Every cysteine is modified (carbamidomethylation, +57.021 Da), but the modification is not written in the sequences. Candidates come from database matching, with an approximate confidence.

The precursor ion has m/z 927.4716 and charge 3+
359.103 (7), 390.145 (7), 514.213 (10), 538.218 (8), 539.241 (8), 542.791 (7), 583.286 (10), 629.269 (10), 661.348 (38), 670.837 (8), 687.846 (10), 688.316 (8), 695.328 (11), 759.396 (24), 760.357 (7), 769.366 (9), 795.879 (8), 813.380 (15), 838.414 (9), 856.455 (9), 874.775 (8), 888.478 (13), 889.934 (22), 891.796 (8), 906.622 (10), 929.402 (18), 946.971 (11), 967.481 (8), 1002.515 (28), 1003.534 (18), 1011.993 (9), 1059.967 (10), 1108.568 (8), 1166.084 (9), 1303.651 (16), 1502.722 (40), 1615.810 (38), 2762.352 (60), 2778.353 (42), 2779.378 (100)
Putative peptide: LADEAELIDKFQELYNGAVINTGEK
Confidence: 90%
Modified residues: none | Formula: C123H194N30O43 | Intensity explained: 35% | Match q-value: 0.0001 | Stretches of unproven order: L1-E6, L7-E13, G17-V19, I20-K25
Identified fragments:
1502.72,b13
661.35,y6
1615.81,b14
1002.52,y10
759.40,y14-H2O(2+)
889.93,b15(2+)
888.48,y9
946.97,b16(2+)
583.29,y11(2+)
629.27,b6
1108.57,b20-NH3(2+)

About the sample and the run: Proteolysis was carried out with trypsin.